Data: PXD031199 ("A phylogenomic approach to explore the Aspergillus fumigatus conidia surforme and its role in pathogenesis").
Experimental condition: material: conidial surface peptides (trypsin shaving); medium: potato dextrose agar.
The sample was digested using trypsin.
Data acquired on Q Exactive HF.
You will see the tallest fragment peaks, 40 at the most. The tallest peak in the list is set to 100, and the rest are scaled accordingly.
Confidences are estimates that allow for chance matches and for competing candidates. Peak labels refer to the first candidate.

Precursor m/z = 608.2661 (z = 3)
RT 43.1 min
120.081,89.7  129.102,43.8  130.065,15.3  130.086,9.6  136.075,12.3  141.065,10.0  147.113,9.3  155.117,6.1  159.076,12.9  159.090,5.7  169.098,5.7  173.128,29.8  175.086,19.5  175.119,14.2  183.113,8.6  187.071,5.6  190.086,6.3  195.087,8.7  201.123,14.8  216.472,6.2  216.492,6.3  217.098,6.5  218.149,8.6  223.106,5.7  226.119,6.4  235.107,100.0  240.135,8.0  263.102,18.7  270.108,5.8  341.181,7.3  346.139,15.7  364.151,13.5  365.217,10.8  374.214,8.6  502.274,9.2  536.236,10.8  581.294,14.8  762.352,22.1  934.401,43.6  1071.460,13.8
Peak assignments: 175.119 y1, 374.214 y3, 502.274 y4, 762.352 y6, 934.401 y8, 1071.460 y9, 536.236 y9²⁺, 263.102 b2, 364.151 b3, 346.139 b3-H2O, 235.107 a2, 141.065 SA-H2O internal, 159.076 SA internal, 173.128 TV-CO internal, 183.113 TV-H2O internal, 195.087 HG internal, 201.123 TV internal, 120.081 imm. F
Interpretation: DFTVSAMHGDMEQAQR - confident
Molecular formula: C74H115N23O27S2 | Calculated monoisotopic mass: 1821.7774 Da | Cleavages seen: 8 of 15 | Order not shown by the fragments: D1-F2, V4-M7, G9-D10, M11-E12, A14-Q15